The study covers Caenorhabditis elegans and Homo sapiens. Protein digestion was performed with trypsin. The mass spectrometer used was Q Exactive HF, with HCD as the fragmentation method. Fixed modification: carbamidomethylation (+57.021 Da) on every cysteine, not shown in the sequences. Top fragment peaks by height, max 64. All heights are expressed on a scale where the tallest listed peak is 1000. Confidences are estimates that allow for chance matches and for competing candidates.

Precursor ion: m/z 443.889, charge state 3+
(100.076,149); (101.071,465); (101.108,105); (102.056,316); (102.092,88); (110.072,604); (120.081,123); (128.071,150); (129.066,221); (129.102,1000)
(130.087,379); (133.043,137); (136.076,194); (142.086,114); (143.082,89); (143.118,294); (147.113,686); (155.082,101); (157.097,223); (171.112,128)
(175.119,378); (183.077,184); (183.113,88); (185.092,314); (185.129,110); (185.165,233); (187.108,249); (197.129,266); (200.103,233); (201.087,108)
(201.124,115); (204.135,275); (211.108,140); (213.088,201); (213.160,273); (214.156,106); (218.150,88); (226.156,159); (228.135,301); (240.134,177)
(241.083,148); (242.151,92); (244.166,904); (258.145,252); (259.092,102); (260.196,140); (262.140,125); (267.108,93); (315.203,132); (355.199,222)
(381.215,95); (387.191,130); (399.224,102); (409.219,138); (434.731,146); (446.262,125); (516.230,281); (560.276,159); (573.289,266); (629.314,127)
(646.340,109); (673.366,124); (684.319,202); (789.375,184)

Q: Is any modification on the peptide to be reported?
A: No reportable modification.

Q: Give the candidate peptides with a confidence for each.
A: KEEELQAEEPK
Certainty: 99%

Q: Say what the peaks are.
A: 147.113 -> y1; 244.166 -> y2; 187.108 -> y3++; 573.289 -> y5; 258.145 -> b2; 387.191 -> b3; 516.230 -> b4; 629.314 -> b5; 129.102 -> y1-H2O; 130.087 -> y1-NH3; 226.156 -> y2-H2O; 355.199 -> y3-H2O; 684.319 -> y6-NH3; 240.134 -> b2-H2O; 185.092 -> b3-H2O++; 101.108 -> a1; 101.071 -> Imm-Q; 102.056 -> Imm-E

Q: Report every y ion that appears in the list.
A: y1, y2, y3 and y5.

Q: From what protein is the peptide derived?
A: SAP domain-containing ribonucleoprotein (ccar-1, A0A0S4XR43, Caenorhabditis elegans), residues 597 to 607.